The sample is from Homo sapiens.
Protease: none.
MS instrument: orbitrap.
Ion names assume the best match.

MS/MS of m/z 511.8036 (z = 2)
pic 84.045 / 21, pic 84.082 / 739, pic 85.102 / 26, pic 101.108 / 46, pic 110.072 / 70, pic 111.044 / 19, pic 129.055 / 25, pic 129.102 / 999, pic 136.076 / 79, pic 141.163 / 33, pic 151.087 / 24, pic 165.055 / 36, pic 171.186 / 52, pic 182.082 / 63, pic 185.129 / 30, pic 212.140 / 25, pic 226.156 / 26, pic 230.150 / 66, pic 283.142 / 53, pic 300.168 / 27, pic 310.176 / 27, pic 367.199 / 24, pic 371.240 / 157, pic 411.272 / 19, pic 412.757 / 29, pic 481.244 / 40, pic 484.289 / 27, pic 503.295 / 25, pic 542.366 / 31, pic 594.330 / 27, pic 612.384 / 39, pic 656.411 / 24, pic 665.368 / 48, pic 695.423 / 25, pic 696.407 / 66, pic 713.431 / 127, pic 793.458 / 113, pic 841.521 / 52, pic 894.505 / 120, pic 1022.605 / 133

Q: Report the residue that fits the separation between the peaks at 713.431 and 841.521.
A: A residue mass of 128.095, that of lysine (K), matches the observed gap of 128.090.

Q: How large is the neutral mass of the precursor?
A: 1021.593 Da [(m/z − 1.00728) × 2].

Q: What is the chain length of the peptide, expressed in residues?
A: 9 residues.

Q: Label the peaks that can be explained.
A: imm. K-NH3 84.082; precursor 1022.605; b(7) 713.431; y(8) 894.505; y(7) 793.458; imm. Y 136.076; b(2) 230.150; b(7)-NH3 696.407; y(1) 182.082; b(8) 841.521; y(6) 665.368; a(1) 101.108; y(4) 481.244; b(5) 542.366; b(8)-NH3²⁺ 412.757; internal-NGK 300.168; y(2) 310.176; y(5) 594.330; b(7)-H2O 695.423; precursor-NH3²⁺ 503.295; b(2)-H2O 212.140; b(6) 656.411; y(3) 367.199; b(4)-H2O 411.272

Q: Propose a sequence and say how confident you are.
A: KTKAINGKY
Match probability: 0.99

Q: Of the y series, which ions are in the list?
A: y1, y2, y3, y4, y5, y6, y7 and y8.

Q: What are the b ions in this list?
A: b2, b5, b6, b7 and b8.

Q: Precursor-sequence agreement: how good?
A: Since the calculated m/z is 511.8033, the error works out to +0.6 ppm.